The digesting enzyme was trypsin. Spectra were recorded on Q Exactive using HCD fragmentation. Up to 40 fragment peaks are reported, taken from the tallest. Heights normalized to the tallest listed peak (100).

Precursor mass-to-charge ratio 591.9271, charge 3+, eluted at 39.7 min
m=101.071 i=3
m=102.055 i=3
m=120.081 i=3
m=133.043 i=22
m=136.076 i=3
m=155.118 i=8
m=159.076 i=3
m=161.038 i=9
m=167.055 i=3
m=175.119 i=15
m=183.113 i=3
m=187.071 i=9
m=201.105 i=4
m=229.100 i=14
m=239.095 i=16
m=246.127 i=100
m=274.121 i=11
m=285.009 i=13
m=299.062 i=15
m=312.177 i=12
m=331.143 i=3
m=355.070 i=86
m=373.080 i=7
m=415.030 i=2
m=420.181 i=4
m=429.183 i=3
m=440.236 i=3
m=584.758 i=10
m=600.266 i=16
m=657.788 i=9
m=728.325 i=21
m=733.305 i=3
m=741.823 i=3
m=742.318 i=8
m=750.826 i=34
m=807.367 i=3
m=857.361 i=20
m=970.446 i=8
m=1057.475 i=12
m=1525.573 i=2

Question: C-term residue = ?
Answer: R (arginine).

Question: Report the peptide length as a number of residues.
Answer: Peptide length = 14 residues.

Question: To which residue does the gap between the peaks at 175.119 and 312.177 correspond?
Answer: Taking the difference yields 137.058, in agreement with histidine (H), residue mass 137.059.

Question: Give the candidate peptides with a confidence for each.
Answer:
1. C[+57.0215]LGEEQSLEQC[+57.0215]QHR | 0.99

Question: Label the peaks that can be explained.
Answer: 175.119 -> y1 | 312.177 -> y2 | 440.236 -> y3 | 600.266 -> y4 | 728.325 -> y5 | 857.361 -> y6 | 429.183 -> y6 2+ | 970.446 -> y7 | 1057.475 -> y8 | 657.788 -> y10 2+ | 750.826 -> y12 2+ | 807.367 -> y13 2+ | 274.121 -> b2 | 331.143 -> b3 | 420.181 -> y6-H2O 2+ | 584.758 -> y9-NH3 2+ | 741.823 -> y12-H2O 2+ | 742.318 -> y12-NH3 2+ | 133.043 -> a1 | 246.127 -> a2 | 159.076 -> int GE-CO | 187.071 -> int GE | 101.071 -> Imm-Q | 102.055 -> Imm-E